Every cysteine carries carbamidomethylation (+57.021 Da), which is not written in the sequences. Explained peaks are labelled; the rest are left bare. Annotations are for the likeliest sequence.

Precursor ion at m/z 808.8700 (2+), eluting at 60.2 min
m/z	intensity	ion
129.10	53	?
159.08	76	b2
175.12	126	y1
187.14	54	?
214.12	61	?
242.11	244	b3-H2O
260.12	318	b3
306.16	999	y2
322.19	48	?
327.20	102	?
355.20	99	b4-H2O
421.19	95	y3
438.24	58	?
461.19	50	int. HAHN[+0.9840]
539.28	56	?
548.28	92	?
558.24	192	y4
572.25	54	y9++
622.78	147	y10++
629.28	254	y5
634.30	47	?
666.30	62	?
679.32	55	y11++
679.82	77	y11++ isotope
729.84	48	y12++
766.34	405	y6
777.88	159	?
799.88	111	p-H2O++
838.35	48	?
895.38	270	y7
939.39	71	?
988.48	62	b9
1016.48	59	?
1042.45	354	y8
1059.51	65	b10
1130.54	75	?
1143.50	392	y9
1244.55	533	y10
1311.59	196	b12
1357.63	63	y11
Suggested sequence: TGTITTFEHAHN[+0.9840]MR - probable
Mods: deamidation on N12
Precursor error: -9.8 ppm
Bond coverage: 12 of 13
From protein: Elongation factor 2 (EEF2, P13639)
Position in protein: 482-495
Species: Homo sapiens
Measured neutral mass: 1615.725 Da
Order not fixed by the main ion series: T1-G2

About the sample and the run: The analysed material came from Homo sapiens. Sample conditions: run type: fraction series; strain: HEK293; material: cells; dose: 250 µg peptide; fraction: 06. Proteins were cut into peptides with trypsin. Fragmentation | HCD.